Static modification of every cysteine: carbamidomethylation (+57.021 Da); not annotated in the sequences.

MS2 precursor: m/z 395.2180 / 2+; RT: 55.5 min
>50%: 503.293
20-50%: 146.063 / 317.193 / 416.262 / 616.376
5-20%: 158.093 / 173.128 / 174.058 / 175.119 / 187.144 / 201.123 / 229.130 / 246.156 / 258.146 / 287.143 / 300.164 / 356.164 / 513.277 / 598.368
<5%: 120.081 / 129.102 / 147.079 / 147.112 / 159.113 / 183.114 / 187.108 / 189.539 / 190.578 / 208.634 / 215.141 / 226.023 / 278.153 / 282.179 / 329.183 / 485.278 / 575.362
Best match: [+42.0106]-MLSAVAR
Estimated confidence: good
Modified residues: acetylation on the N-terminus
Formula: C33H60N10O10S
Monoisotopic mass: 788.4215 Da
Cleavages seen: 5 of 6
Source protein: Dehydrogenase/reductase SDR family member 2, mitochondrial (DHRS2, Q13268)
Residues: 1-7
Species: Homo sapiens
Precursor neutral mass: 788.421 Da
Ions assigned: a1 at 146.06, y1-NH3 at 158.09, internal LS-CO at 173.13, b1 at 174.06, y1 at 175.12, internal LS-H2O at 183.11, internal LS at 201.12, y4++ at 208.63, y2-NH3 at 229.13, y2 at 246.16, internal SAV at 258.15, b2 at 287.14, internal SAVA at 329.18, b3-H2O at 356.16, y4 at 416.26, y5-H2O at 485.28, y5 at 503.29, y6-H2O at 598.37, y6 at 616.38

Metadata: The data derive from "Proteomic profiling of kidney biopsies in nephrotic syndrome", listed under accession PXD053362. In terms of species, the sample is from Homo sapiens. Conditions of this sample: material: laser-microdissected kidney biopsy tissue (FFPE); clinical group: idiopathic nephrotic syndrome. Protease for the digest: trypsin. Acquisition: HCD on Orbitrap Exploris 480.